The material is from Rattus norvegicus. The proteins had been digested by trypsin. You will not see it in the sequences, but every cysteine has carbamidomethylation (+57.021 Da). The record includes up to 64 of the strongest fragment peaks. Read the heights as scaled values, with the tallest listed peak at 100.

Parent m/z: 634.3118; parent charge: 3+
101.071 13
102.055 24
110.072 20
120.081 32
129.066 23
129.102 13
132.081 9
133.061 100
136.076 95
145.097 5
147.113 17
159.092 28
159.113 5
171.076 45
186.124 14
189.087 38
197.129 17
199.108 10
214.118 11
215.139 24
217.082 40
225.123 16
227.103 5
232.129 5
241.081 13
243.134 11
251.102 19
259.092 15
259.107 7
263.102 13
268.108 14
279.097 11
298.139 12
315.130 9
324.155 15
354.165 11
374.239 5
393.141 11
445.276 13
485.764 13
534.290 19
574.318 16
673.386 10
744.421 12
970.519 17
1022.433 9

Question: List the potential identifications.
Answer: ELEEFDAPPEAVEANLK
Confidence: 99%

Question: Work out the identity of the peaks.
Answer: 120.081: imm(F) | 102.055: a1 | 215.139: a2 | 534.290: y10^2 | 147.113: y1 | 970.519: y9 | 225.123: b2-18 | 574.318: y5 | 324.155: int PPE | 485.764: y9^2 | 445.276: y4 | 129.102: y1-18 | 298.139: int PEA | 744.421: y7 | 243.134: b2 | 354.165: b3-18 | 673.386: y6 | 315.130: int EAN | 374.239: y3